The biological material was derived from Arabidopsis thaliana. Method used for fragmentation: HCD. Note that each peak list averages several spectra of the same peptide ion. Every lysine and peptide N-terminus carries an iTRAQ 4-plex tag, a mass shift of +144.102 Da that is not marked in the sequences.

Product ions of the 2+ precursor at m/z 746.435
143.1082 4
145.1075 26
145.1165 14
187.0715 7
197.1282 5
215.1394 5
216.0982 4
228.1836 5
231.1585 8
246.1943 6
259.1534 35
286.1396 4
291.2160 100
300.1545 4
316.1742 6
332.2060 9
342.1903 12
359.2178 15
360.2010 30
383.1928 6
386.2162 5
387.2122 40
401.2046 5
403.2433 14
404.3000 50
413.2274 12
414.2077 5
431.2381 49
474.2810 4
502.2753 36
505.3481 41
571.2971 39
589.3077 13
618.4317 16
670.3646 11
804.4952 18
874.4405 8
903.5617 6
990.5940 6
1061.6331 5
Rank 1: NTAASVGEITLK
Estimated confidence: 0.99
Runners-up: none
Modifications: only the fixed ones | Share of listed intensity explained: 85% | Backbone bonds with an ion: 10 of 11
What each peak is: y1 291.2160, y2 404.3000, y3 505.3481, y4 618.4317, y6 804.4952, y7 903.5617, y8 990.5940, y9 1061.6331, b1 259.1534, b2 360.2010, b3 431.2381, b4 502.2753, b5 589.3077, b8 874.4405, b2-H2O 342.1903, b3-H2O 413.2274, b3-NH3 414.2077, b5-H2O 571.2971, b6-H2O 670.3646, a1 231.1585, a2 332.2060, a3 403.2433, a4 474.2810, internal GE 187.0715, internal IT-H2O 197.1282, internal IT 215.1394, internal VGE 286.1396, internal GEI 300.1545, internal GEIT 401.2046, cleaved tag 145.1075